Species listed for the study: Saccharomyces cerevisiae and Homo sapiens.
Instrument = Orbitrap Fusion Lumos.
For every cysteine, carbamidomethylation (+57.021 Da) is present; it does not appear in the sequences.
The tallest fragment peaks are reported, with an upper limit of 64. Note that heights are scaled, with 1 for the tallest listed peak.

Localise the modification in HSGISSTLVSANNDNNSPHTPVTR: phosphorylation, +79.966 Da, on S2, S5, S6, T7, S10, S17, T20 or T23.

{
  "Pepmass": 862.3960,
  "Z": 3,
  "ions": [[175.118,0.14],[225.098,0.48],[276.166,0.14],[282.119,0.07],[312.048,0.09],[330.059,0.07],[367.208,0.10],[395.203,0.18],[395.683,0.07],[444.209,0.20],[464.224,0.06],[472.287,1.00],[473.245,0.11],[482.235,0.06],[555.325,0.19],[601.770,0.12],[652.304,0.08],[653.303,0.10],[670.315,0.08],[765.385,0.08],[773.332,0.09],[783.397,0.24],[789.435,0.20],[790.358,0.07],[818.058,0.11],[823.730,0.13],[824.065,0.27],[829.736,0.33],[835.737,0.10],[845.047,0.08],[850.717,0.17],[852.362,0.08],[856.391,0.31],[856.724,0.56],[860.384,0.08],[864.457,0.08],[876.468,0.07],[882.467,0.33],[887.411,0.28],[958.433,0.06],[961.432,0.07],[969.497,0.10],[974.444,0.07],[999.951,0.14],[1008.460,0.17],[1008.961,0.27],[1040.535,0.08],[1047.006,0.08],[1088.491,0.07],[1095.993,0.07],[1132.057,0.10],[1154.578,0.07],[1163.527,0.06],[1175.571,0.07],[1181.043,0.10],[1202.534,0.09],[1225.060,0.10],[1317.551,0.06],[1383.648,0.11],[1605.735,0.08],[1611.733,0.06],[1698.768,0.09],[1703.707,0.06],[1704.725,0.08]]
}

T20 is the site: HSGISSTLVSANNDNNSPHT(ph)PVTR. y7^2 at 444.209, y5 at 653.303 and y7 at 887.411 can be matched with the modification on T20, but not with it on S17. What is seen for y2 at 276.166 and y4 at 472.287 fits T20 and does not fit T23. The ion evidence from y7^2 at 444.209, y10^2 at 601.770 and y7 at 887.411 matches a modified T20 and not a modification on S10.

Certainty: 0.99
Fragment ions:
| m/z | ion |
|---|---|
| 472.287 | y4 |
| 856.724 | prec-NH3^3 |
| 225.098 | b2 |
| 829.736 | prec-H3PO4^3 |
| 882.467 | b9 |
| 856.391 | prec-H2O^3 |
| 887.411 | y7 |
| 1008.961 | y18^2 |
| 783.397 | b8 |
| 444.209 | y7^2 |
| 789.435 | y7-H3PO4 |
| 555.325 | y5-H3PO4 |
| 395.203 | b4 |
| 1008.460 | b20-H3PO4^2 |
| 175.118 | y1 |
| 276.166 | y2 |
| 999.951 | y18-H2O^2 |
| 601.770 | y10^2 |
| 1383.648 | b14 |
| 969.497 | b10 |
| 653.303 | y5 |
| 367.208 | a4 |
| 1181.043 | y22^2 |
| 1132.057 | y22-H3PO4^2 |
| 1202.534 | y10 |
| 773.332 | y13^2 |
| 1698.768 | b17 |
| 652.304 | b7-H2O |
| 1040.535 | b11 |
| 864.457 | b9-H2O |
| 670.315 | b7 |
| 1605.735 | y15-H3PO4 |
| 765.385 | b8-H2O |
| 852.362 | y15^2 |
| 1047.006 | y20-H3PO4^2 |
| 1704.725 | y15 M+1 |
| 1175.571 | y23-H3PO4^2 |
| 1095.993 | y20^2 |
| 1088.491 | y9 |
| 1154.578 | b12 |
| 790.358 | y6 |
| 974.444 | y8 |
| 395.683 | y6^2 |
| 876.468 | y8-H3PO4 |
| 282.119 | b3 |
| 464.224 | b5-H2O |
| 1317.551 | y11 |
| 1611.733 | b16 |
| 482.235 | b5 |
| 958.433 | y17^2 |
| 1703.707 | y15 |